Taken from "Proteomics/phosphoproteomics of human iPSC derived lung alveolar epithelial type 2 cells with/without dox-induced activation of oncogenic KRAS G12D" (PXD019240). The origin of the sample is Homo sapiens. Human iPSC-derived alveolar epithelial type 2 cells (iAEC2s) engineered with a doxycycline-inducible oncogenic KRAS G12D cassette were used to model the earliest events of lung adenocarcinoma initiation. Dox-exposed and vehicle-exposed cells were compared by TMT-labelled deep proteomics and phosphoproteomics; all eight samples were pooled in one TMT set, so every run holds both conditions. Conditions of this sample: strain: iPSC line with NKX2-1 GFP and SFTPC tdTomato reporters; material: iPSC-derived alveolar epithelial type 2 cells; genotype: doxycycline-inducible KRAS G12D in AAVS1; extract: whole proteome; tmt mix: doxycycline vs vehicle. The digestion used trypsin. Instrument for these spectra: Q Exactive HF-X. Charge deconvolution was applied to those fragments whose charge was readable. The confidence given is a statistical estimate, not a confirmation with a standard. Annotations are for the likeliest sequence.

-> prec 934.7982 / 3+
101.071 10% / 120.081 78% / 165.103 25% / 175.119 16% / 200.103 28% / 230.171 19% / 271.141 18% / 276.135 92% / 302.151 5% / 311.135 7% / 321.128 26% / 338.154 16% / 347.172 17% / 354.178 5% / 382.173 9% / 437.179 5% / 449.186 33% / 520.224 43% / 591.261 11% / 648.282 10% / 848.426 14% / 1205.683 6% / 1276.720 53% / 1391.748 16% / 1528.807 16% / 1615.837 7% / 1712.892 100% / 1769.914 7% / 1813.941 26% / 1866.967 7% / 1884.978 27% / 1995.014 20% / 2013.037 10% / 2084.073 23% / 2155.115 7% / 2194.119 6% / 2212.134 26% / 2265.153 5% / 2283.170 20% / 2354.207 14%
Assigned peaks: y1 +R (175.12), y9 (848.43), y10 +K[TMT6plex] (1205.68), y11 +A (1276.72), y12 +D (1391.75), y13 +H (1528.81), y14 +S (1615.84), y15 +P (1712.89), y16 +T (1813.94), y17 +A (1884.98), y18 +Q (2013.04), y19 +A (2084.07), y20 +A (2155.12), y21 +G (2212.13), y22 +A (2283.17), y23 +A (2354.21), b2 +[Acetyl]-MF (321.13), b3 +Q (449.19), b4 +A (520.22), b5 +A (591.26), b6 +G (648.28), y17-H2O (1866.97), y18-H2O (1995.01), y21-H2O (2194.12), y22-H2O (2265.15), QA internal (200.10), QAA internal (271.14), FQ internal (276.14), FQA internal (347.17), PSHD internal (437.18), Imm-Q (101.07), Imm-F (120.08), intact tag (230.17)
Interpretation: [Acetyl]-MFQAAGAAQATPSHDAK[TMT6plex]GGGSSTVQR 0.99
PTMs: acetylation on the N-terminus and a TMT 6/10/11-plex tag on K17 | Formula: C114[13C]4H189N36[15N]O40S | Calculated monoisotopic mass: 2801.3718 Da | Share of listed intensity explained: 92% | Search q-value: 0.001 | Protein match: LIM domain-containing protein 2 (LIMD2, Q9BT23) | Position in protein: 1-26 | Organism: Homo sapiens | Precursor neutral mass: 2801.373 Da | Residues whose order the peaks leave open: M1-F2, G18-Q25